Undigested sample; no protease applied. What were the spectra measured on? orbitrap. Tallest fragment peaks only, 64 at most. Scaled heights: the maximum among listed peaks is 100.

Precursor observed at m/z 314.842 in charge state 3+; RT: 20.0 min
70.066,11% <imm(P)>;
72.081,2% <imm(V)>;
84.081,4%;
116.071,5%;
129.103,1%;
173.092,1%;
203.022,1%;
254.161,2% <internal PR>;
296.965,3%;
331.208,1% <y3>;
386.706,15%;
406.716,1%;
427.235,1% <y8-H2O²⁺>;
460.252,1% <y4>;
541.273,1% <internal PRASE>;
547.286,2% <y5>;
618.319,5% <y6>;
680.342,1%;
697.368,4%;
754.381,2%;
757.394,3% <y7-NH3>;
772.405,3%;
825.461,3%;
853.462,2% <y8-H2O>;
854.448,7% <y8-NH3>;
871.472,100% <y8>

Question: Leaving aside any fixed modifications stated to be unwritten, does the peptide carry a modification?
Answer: Negative.

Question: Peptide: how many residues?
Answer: 9 residues in total.

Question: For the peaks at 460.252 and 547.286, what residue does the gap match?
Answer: The two peaks differ by 87.034; this matches serine (S), residue mass 87.032.

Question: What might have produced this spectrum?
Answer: APRASERGV - 99%